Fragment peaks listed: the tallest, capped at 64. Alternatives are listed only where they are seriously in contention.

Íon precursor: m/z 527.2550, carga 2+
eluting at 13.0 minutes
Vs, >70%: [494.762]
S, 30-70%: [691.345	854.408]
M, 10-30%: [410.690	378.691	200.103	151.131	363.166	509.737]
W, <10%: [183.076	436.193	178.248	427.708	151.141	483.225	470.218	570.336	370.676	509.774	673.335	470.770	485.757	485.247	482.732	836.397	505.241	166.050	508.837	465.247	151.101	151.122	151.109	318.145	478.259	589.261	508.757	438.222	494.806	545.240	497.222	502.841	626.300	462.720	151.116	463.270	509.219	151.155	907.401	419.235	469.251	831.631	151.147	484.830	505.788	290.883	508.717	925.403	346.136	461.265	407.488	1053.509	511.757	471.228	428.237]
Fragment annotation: {"y4": 465.247, "y6": 691.345, "y7": 854.408, "y7++": 427.708, "b2": 200.103, "b3": 363.166, "b5": 589.261, "b8": 907.401, "y6-H2O": 673.335, "y7-H2O": 836.397, "y8-H2O++": 482.732, "y8-NH3++": 483.225, "b2-NH3": 183.076, "b3-NH3": 346.136, "p": 1053.509, "internal PESCK": 545.240}
Candidates:
* AQYPESCKK, firm
Elemental formula: C45H72N12O15S | Bond coverage: 4 of 8 | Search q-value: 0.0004 | Protein: Zinc finger and SCAN domain-containing protein 18 (ZSCAN18, Q8TBC5) | Organism: Homo sapiens | Order taken from the database: A1-Q2, P4-E5, S6-K8

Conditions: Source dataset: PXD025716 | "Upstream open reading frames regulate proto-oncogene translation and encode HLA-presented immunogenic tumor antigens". Taxon: Homo sapiens. Sample conditions: material: CD34-enriched hematopoietic progenitor cells from mobilized blood; clinical group: benign (no hematological malignancy); extract: HLA class I peptides (W6/32 immunoaffinity); method: nano-LC-MS/MS, Orbitrap Fusion Lumos, CID, positive. Note that the peptides were measured with no protease digestion. Fragmentation was carried out by CID.